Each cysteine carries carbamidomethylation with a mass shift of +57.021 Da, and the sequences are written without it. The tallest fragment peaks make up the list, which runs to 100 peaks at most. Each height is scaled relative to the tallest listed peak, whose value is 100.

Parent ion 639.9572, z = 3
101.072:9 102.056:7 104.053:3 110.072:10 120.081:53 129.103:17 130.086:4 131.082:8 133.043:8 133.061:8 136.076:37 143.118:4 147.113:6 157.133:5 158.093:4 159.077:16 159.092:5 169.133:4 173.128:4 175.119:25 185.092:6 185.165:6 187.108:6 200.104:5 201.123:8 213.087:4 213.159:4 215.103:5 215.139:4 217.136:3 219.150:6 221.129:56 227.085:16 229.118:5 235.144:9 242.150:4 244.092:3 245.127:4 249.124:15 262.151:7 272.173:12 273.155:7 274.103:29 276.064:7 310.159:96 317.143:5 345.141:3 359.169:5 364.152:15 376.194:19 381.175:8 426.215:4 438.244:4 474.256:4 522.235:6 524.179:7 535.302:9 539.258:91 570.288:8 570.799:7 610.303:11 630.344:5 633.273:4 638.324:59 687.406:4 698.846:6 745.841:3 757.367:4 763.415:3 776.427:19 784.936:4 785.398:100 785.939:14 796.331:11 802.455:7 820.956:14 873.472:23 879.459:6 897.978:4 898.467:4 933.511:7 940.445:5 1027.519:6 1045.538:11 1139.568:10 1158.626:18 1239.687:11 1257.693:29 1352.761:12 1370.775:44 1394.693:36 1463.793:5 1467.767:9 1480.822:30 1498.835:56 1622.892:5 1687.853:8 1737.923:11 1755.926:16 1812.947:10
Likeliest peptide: TFDCPSAK[Biotin]FVYNSR
Posterior probability: 90%
Mods: biotinylation on K8
Formula: C85H124N22O25S2
Calculated mass: 1916.8549 Da
Error: -2.7 ppm
Intensity explained: 41%
Backbone bonds with an ion: 10 of 13
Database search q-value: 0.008
Precursor neutral mass: 1916.850 Da
What each peak is: 785.398 [y6]; 539.258 [y4]; 638.324 [y5]; 221.129 [a2]; 120.081 [imm F]; 136.076 [imm Y]; 1394.693 [y10]; 175.119 [y1]; 376.194 [y3]; 249.124 [b2]; 364.152 [b3]; 610.303 [PSAK[Biotin] internal]; 1139.568 [y7]; 133.043 [imm C(cam)]; 570.288 [y7^2]; 524.179 [b4]; 262.151 [y2]; 522.235 [y4-NH3]; 359.169 [y3-NH3]; 757.367 [PSAK[Biotin]F internal]; 158.093 [y1-NH3]; 245.127 [y2-NH3]

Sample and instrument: Species sampled: Trypanosoma brucei. Proteins were subjected to digestion with trypsin. Run on Q Exactive. The peak lists were processed by MaxQuant, which moves fragments of known charge to their 1+ m/z.